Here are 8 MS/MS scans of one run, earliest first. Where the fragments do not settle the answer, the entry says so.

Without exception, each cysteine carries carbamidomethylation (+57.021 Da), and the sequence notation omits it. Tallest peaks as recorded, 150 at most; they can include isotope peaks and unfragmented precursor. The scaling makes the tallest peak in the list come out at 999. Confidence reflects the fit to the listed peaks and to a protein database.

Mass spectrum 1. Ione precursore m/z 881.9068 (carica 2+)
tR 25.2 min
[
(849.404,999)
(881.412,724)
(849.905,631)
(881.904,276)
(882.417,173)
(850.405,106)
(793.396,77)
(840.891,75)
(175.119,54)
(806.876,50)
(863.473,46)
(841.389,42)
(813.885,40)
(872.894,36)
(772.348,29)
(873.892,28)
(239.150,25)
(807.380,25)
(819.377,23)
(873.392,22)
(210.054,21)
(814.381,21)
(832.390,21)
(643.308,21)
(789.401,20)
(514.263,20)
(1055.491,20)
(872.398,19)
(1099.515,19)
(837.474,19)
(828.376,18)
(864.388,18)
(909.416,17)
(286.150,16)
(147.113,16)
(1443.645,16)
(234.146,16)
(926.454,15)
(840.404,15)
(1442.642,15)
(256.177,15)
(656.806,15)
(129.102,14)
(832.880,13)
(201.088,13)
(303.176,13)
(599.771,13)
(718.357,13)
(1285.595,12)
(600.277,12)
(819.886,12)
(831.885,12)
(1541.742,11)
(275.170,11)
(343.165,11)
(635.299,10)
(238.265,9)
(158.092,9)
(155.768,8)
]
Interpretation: VREEEEHAFANM[Oxidation]QR isolated at M+1 0.90
Interpreted peaks:
ion	m/z
precursor-64^2	849.404
a7	881.412
precursor-64^2 M+1	849.905
a7 M+1	882.417
precursor-64^2 M+2	850.405
y1	175.119
precursor-17^2	872.894
b6	772.348
precursor-17^2 M+2	873.892
b2-17	239.150
precursor-17^2 M+1	873.392
y13^2 M+1	832.390
b5	643.308
y7-64	789.401
b4	514.263
precursor-18^2	872.398
b7	909.416
y2-17	286.150
b2	256.177
b11^2	656.806
y2	303.176
b10^2	599.771
b10^2 M+1	600.277
y13^2	831.885
y5	635.299
y1-17	158.092

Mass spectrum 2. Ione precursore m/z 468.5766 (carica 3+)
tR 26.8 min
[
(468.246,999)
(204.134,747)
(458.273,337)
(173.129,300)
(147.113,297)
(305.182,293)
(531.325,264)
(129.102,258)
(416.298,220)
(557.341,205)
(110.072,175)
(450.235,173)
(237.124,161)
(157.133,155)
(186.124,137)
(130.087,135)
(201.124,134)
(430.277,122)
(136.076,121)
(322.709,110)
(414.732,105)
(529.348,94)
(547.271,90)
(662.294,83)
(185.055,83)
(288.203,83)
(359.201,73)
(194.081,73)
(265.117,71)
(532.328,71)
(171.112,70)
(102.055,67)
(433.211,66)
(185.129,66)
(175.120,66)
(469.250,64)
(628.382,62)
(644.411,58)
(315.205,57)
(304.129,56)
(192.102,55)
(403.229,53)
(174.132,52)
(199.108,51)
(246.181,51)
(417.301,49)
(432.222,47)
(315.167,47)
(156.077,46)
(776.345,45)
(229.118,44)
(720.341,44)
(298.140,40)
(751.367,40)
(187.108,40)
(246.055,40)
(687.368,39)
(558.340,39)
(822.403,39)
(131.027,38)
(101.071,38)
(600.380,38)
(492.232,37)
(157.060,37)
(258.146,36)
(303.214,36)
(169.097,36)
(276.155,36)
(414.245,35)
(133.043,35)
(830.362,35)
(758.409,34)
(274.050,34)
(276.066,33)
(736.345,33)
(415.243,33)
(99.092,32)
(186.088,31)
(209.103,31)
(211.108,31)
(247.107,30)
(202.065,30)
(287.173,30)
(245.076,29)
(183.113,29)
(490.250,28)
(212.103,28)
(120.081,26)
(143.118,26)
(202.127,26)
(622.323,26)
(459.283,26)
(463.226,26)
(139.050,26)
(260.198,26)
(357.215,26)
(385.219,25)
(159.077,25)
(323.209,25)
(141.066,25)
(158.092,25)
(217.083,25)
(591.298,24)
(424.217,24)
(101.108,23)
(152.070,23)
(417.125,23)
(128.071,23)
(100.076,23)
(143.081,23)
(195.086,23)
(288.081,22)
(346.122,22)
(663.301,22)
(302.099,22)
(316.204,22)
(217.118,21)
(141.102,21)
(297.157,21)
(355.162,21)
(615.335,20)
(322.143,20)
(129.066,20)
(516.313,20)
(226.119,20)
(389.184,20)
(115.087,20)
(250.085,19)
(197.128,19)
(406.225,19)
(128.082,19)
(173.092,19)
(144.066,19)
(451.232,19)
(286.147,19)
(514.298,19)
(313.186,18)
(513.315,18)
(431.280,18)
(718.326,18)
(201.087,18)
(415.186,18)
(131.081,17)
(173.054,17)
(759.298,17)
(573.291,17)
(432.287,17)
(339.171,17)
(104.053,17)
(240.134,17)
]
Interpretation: RTTVVANN[Deamidated]GDEVK 0.98
Interpreted peaks:
ion	m/z
b4	458.273
y1	147.113
y1-18	129.102
b5	557.341
y1-17	130.087
a4	430.277
a5	529.348
y5	547.271
y6	662.294
b3	359.201
E immonium	102.055
b6	628.382
y2	246.181
y7	776.345
b5 M+1	558.340
a6	600.380
y8-17	830.362
y4	490.250
y3-18	357.215
K immonium	101.108
y6 M+1	663.301
a4 M+1	431.280
y8-18^2	415.186

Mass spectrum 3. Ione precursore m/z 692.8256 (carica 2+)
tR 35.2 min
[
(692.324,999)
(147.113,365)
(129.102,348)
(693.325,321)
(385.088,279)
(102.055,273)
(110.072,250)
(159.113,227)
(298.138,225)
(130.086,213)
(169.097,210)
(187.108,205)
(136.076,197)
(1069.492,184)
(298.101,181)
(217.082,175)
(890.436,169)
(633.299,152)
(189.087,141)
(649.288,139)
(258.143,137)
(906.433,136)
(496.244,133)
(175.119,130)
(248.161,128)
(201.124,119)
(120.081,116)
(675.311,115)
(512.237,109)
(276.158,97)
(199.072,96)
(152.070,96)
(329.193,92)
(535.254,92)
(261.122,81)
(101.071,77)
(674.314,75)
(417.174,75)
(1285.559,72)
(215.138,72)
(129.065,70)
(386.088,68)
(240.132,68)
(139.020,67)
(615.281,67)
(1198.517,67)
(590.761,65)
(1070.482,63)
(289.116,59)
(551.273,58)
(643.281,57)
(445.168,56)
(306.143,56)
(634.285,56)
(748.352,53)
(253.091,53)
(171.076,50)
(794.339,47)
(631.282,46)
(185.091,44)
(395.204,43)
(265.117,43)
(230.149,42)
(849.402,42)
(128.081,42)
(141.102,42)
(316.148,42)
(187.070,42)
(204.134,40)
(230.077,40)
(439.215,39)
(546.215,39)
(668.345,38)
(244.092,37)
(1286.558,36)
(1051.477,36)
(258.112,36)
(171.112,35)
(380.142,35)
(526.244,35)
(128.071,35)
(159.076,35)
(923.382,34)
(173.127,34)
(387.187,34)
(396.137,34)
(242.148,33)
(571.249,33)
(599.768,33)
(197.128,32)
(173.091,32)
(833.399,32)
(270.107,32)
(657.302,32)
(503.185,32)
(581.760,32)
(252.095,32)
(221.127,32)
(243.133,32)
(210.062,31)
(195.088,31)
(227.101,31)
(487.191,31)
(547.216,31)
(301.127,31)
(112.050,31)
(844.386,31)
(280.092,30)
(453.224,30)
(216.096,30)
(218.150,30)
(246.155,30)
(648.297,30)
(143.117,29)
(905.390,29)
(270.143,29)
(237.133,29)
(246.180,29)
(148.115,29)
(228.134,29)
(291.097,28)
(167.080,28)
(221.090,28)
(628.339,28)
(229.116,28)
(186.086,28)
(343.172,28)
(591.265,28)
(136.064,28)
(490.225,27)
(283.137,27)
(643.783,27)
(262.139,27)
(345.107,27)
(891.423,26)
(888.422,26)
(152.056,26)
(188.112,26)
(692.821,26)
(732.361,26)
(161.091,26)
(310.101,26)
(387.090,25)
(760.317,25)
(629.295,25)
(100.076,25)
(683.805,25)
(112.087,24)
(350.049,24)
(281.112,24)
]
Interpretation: VSEYGTVH[Oxidation]GYEK 0.70
Interpreted peaks:
ion	m/z
y1	147.113
y1-18	129.102
E immonium	102.055
H immonium	110.072
a2	159.113
b3-18	298.138
y1-17	130.086
b2-18	169.097
b2	187.108
Y immonium	136.076
y9	1069.492
int SE	217.082
int SE-28	189.087
y5	649.288
y2-18	258.143
y8	906.433
y4	496.244
int TV	201.124
y2	276.158
int SE-18	199.072
y9^2	535.254
y11	1285.559
y10	1198.517
y10-18^2	590.761
y11^2	643.281
y11-18^2	634.285
y6	748.352
y5-18	631.282
y7	849.402
b3	316.148
y3	439.215
y11 M+1	1286.558
y9-18	1051.477
int SEY	380.142
y9-18^2	526.244
int GT	159.076
int TV-28	173.127
y10^2	599.768
int H[Oxidation]GYE	503.185
y1 M+1	148.115
int YG	221.090
y10-18^2 M+1	591.265
y11^2 M+1	643.783
y8-18	888.422
b2 M+1	188.112
precursor^2	692.821
precursor-18^2	683.805

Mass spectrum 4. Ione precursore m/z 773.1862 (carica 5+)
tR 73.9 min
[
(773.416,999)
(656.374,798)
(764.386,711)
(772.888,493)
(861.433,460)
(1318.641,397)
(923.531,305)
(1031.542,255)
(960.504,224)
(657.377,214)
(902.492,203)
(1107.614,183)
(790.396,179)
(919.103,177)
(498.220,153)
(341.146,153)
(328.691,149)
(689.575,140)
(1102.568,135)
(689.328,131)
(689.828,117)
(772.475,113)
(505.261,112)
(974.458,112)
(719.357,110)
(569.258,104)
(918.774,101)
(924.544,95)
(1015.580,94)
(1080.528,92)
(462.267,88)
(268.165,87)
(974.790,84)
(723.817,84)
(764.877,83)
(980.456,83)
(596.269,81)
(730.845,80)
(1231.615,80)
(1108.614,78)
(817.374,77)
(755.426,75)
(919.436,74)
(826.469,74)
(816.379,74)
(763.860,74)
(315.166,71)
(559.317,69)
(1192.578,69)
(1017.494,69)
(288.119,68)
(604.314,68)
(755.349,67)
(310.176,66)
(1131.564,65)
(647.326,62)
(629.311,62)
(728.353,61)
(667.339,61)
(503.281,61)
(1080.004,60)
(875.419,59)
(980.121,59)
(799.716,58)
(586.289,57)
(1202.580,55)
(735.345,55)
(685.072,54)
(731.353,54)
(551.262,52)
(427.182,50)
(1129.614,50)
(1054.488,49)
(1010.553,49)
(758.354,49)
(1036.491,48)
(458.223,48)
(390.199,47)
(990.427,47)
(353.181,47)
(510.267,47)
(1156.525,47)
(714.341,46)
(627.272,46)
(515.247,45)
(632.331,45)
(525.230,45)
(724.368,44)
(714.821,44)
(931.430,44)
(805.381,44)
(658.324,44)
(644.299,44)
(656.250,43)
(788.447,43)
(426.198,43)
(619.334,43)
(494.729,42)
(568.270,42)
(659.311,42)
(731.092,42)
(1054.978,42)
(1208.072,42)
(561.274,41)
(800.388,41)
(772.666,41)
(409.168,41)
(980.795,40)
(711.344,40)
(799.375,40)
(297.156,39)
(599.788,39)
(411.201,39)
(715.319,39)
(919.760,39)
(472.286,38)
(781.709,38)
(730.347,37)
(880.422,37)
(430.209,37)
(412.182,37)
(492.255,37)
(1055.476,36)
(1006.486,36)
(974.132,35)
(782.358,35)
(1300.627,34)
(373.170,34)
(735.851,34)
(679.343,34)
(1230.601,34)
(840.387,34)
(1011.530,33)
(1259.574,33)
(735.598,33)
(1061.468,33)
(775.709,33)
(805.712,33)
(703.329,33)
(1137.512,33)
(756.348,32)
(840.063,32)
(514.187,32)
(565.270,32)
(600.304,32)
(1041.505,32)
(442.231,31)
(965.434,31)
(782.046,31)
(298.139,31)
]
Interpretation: HVTATHPDELTTASHPQPTHPSAPQDPSPAVPSTPVR isolated at M+1 0.90
Interpreted peaks:
ion	m/z
y6	656.374
y9	923.531
y6 M+1	657.377
y11	1107.614
b26^3 M+1	919.103
int PQD	341.146
y6^2	328.691
b26^3	918.774
y9^2	462.267
int PAV	268.165
b28^3 M+1	980.456
int PSAPQD	596.269
y11 M+1	1108.614
y7	755.426
b26^3 M+2	919.436
y8	826.469
b6-18^2	315.166
y5	559.317
b6	647.326
b6-18	629.311
y13-17^2	667.339
b20^2	1080.004
b28^3	980.121
b11	1202.580
b10^2	551.262
y10	1010.553
int PSAP	353.181
b5	510.267
int PQDPS	525.230
y14^2	724.368
b23^3	805.381
int PQPTHP	658.324
b9^2	494.729
int PQPTH	561.274
b28^3 M+2	980.795
int APQ	297.156
y4	472.286
b22^3	781.709
b25^3	880.422
b8^2	430.209
int APQD	412.182
b5-18	492.255
b23^3 M+1	805.712
b22^3 M+1	782.046

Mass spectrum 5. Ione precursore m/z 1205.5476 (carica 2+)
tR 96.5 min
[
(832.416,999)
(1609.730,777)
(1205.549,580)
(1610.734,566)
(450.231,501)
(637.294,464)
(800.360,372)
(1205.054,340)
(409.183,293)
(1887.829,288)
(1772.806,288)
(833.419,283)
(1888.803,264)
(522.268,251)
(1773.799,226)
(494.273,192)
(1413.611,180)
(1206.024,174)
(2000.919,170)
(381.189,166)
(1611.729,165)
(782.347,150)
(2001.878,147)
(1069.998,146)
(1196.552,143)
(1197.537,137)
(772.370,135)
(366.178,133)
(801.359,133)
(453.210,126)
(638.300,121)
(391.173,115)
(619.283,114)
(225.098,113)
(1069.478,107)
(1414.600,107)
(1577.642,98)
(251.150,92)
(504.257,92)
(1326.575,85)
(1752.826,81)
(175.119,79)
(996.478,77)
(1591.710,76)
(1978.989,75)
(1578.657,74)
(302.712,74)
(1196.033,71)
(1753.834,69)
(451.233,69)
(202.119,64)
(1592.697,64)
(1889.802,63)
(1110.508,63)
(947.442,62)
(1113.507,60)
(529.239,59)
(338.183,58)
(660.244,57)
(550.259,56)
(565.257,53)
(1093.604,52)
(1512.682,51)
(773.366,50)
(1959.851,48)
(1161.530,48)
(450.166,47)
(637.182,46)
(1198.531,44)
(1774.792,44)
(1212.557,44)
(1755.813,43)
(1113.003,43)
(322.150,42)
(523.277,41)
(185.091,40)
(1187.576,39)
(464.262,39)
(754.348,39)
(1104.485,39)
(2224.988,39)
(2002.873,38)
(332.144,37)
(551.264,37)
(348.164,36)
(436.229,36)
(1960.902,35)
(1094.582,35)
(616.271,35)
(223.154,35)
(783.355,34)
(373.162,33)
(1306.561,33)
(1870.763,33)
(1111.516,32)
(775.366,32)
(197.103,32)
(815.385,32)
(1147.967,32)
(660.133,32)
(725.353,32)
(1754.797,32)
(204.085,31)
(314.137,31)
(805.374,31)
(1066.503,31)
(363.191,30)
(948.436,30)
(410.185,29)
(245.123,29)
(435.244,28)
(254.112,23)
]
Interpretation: SPSHLDYPVSESYDGPLDSTSR isolated at M+1 0.99
Interpreted peaks:
ion	m/z
y8	832.416
y15	1609.730
y15 M+1	1610.734
y4	450.231
b6	637.294
b7	800.360
b4	409.183
y17	1887.829
y16	1772.806
y8 M+1	833.419
b5	522.268
y16 M+1	1773.799
a5	494.273
y13	1413.611
y18	2000.919
a4	381.189
y15 M+2	1611.729
b7-18	782.347
y11	1197.537
int HLD	366.178
b7 M+1	801.359
int SHLD	453.210
b6 M+1	638.300
b4-18	391.173
b6-18	619.283
int SH	225.098
y19^2	1069.478
int HL	251.150
b5-18	504.257
y12	1326.575
y1	175.119
b9	996.478
y15-18	1591.710
precursor-18^2	1196.033
y4 M+1	451.233
y10	1110.508
y9	947.442
y20^2 M+1	1113.507
int HLDY	529.239
int SHL	338.183
int PSHLD	550.259
y5	565.257
y14	1512.682
b18	1959.851
y21^2	1161.530
y11 M+1	1198.531
y16 M+2	1774.792
b11	1212.557
y16-18 M+1	1755.813
y20^2	1113.003
int PSH	322.150
b2	185.091
y20-17^2	1104.485
y20	2224.988
int PSHLD M+1	551.264
int HL-28	223.154
b7-18 M+1	783.355
y10 M+1	1111.516
int SH-28	197.103
y8-17	815.385
y16-18	1754.797
y15^2	805.374
b4 M+1	410.185
y2-17	245.123
b3-18	254.112

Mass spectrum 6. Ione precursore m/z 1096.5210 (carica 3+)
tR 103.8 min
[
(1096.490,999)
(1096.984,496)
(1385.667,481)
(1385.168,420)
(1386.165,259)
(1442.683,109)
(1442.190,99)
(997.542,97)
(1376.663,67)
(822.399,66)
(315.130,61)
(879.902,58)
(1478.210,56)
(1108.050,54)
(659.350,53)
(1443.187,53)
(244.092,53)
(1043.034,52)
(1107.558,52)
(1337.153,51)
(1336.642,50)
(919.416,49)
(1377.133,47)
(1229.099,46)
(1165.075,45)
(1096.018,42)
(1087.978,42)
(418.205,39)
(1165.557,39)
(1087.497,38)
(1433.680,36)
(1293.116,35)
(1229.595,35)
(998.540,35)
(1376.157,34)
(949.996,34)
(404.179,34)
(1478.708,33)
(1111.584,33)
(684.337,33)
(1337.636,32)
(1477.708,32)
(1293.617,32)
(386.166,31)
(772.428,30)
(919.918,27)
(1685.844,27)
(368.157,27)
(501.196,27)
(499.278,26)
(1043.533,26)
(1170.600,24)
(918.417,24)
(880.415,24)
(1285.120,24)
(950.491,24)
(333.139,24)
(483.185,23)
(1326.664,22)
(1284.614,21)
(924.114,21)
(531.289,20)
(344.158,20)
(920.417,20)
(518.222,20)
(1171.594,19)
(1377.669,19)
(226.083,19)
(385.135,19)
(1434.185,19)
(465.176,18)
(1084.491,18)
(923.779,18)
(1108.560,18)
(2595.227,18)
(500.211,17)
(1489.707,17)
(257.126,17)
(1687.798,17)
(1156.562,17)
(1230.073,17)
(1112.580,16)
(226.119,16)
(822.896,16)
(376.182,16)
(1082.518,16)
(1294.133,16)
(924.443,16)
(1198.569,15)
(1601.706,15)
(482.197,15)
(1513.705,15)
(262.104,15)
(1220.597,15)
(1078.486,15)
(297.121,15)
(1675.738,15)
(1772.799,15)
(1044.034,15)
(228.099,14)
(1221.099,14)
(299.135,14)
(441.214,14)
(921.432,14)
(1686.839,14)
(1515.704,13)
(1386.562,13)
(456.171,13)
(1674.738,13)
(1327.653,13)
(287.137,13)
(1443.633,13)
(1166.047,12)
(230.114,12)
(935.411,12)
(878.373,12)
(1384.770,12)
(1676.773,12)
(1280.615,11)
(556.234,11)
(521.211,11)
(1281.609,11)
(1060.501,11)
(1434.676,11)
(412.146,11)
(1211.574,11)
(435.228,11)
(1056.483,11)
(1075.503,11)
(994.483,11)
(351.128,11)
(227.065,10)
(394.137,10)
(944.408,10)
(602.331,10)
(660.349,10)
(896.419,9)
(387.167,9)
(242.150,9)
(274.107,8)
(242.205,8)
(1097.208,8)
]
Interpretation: SSSAANPSQQDEWGRPVYSQNPQLGAIGGER isolated at M+1 0.99
Interpreted peaks:
ion	m/z
y25^2 M+1	1385.667
y25^2	1385.168
y25^2 M+2	1386.165
y26^2 M+1	1442.683
y26^2	1442.190
y10	997.542
y25-17^2	1376.663
b4-18	315.130
y27^2 M+1	1478.210
y20^2 M+1	1108.050
y7	659.350
y26^2 M+2	1443.187
b3-18	244.092
y19^2	1043.034
y20^2	1107.558
y24^2 M+1	1337.153
y24^2	1336.642
y22^2	1229.099
y21^2	1165.075
y4	418.205
y26-17^2	1433.680
y23^2	1293.116
y22^2 M+1	1229.595
y10 M+1	998.540
y25-18^2	1376.157
y18^2	949.996
b5	404.179
y27^2 M+2	1478.708
y11	1111.584
y27^2	1477.708
y23^2 M+1	1293.617
b5-18	386.166
y8	772.428
y16	1685.844
b6-17	501.196
y10^2	499.278
y19^2 M+1	1043.533
y23-17^2 M+1	1285.120
y18^2 M+1	950.491
b4	333.139
y13	1326.664
y23-17^2	1284.614
y5	531.289
y3-17	344.158
b6	518.222
y26-17^2 M+1	1434.185
y20^2 M+2	1108.560
b6-18	500.211
int QQ	257.126
y21-17^2	1156.562
y11 M+1	1112.580
int PQ	226.119
a5	376.182
b15	1601.706
b3	262.104
y22-17^2	1220.597
y19^2 M+2	1044.034
y22-17^2 M+1	1221.099
int NPS	299.135
y16 M+1	1686.839
y2-17	287.137
int SAA	230.114
int PSQQD	556.234
y26-17^2 M+2	1434.676
y6	602.331
y7 M+1	660.349
b5-18 M+1	387.167
int QL	242.150

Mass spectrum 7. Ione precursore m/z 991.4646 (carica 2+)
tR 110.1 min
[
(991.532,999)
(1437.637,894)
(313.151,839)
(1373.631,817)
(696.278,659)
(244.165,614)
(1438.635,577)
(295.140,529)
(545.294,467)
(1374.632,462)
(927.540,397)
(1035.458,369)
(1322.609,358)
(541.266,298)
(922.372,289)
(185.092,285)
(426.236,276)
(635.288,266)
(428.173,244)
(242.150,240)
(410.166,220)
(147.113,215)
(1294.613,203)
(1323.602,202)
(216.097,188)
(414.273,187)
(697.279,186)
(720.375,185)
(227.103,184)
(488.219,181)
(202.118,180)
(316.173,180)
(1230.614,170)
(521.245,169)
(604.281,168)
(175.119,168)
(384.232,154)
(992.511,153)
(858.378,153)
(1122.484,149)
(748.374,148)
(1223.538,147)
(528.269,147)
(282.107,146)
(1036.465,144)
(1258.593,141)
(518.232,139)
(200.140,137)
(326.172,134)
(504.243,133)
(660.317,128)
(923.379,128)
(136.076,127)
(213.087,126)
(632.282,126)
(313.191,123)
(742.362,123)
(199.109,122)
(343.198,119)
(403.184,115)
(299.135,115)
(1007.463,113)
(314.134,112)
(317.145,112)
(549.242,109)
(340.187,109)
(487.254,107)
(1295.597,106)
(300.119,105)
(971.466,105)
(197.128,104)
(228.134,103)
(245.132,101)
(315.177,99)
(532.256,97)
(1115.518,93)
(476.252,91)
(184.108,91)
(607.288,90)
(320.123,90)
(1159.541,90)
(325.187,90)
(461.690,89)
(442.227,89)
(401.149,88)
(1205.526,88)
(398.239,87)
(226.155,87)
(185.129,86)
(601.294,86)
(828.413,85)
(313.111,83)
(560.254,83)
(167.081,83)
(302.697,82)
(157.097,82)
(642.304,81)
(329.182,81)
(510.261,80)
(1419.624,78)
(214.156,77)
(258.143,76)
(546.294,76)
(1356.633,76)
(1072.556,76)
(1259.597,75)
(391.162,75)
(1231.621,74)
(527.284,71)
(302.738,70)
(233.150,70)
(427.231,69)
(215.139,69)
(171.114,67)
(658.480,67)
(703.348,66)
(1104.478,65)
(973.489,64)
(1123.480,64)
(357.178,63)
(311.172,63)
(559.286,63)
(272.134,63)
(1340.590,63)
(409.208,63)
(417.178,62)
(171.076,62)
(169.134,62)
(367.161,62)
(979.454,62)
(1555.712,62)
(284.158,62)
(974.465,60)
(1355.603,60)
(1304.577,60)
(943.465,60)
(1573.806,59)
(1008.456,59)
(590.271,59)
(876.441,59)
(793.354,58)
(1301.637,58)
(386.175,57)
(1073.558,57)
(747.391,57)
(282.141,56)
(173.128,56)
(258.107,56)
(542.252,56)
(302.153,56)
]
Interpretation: RDNYM[Oxidation]PEISTVDPSQLT 0.99
Interpreted peaks:
ion	m/z
b12	1437.637
int PSQ	313.151
b12-64	1373.631
b5	696.278
b12 M+1	1438.635
int PSQ-18	295.140
y5	545.294
b12-64 M+1	1374.632
b8	1035.458
b11	1322.609
b7	922.372
int PSQL	426.236
a11	1294.613
b11 M+1	1323.602
b5 M+1	697.279
a4	521.245
b7-64	858.378
b9	1122.484
b10	1223.538
y5-17	528.269
int DPS-18	282.107
b8 M+1	1036.465
b8^2	518.232
y6	660.317
b7 M+1	923.379
Y immonium	136.076
b5-64	632.282
y7-17	742.362
y3-18	343.198
int STVD	403.184
a8	1007.463
b4	549.242
int PEI	340.187
int DPS	300.119
b8-64	971.466
b10-64	1159.541
b10-18	1205.526
y6-18	642.304
int SQL	329.182
b12-18	1419.624
y5 M+1	546.294
y5-18	527.284
y2	233.150
y2-18	215.139
b9-18	1104.478
b9 M+1	1123.480
int SQL-18	311.172
b2	272.134
b3	386.175

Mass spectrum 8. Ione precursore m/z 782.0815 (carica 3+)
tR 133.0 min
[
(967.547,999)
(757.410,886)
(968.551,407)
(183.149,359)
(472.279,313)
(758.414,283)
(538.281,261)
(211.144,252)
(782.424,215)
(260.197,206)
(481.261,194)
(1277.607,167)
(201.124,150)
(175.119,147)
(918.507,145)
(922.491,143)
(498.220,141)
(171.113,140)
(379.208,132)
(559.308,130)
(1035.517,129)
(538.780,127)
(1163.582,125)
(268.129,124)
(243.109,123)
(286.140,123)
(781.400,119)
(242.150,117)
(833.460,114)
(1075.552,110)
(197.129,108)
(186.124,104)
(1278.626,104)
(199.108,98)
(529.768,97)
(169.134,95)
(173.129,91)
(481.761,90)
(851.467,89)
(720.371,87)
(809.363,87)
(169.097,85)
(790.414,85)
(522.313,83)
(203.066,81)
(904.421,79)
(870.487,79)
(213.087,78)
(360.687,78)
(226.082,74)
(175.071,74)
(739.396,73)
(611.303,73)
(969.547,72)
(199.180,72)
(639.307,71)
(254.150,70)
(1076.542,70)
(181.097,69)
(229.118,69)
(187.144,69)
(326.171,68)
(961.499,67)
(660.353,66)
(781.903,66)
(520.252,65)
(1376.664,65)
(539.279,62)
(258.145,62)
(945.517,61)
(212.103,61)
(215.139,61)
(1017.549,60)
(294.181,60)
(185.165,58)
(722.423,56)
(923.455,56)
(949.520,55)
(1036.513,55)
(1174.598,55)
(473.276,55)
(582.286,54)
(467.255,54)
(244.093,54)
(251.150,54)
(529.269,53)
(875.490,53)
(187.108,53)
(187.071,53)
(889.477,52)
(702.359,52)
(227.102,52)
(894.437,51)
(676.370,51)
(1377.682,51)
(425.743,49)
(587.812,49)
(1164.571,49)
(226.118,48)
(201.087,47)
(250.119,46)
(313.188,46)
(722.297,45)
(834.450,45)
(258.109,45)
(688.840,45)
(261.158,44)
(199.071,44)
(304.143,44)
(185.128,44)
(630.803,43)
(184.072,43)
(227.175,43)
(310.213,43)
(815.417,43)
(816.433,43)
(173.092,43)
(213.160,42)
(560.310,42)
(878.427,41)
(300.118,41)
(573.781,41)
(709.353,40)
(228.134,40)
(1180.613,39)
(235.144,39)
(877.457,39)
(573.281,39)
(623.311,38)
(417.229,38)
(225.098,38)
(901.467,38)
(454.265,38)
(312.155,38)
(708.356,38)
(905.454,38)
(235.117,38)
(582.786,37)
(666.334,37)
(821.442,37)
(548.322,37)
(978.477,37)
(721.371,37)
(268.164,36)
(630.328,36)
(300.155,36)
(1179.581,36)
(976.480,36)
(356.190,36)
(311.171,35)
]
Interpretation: SDPTSPHSIIQNVPLPTSPDLK isolated at M+1 0.99
Interpreted peaks:
ion	m/z
y9	967.547
y7	757.410
y9 M+1	968.551
y4	472.279
y7 M+1	758.414
y2	260.197
b12	1277.607
int PTSPD	498.220
y7^2	379.208
y5	559.308
b10	1035.517
b11	1163.582
int PTS-18	268.129
int PTS	286.140
b2	203.066
b9-18	904.421
y8	870.487
a2	175.071
y7-18	739.396
int PTSPDL	611.303
y9 M+2	969.547
b12^2	639.307
int PDL	326.171
y6	660.353
int PTSPH	520.252
b13	1376.664
y9-18	949.520
b10 M+1	1036.513
b11^2	582.286
b7	722.297
b13^2	688.840
b12-17^2	630.803
int VPL	310.213
y5 M+1	560.310
b3	300.118
b11-17^2	573.781
b11-18^2	573.281
y4-18	454.265
b11^2 M+1	582.786
int PHSII	548.322
b19-17^2	976.480
int IQN	356.190
int NVP	311.171

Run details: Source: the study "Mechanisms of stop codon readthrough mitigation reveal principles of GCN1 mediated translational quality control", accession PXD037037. Species listed for the study: Caenorhabditis elegans and Homo sapiens. For digestion, trypsin was used. Fragmentation: HCD; instrument: Q Exactive HF.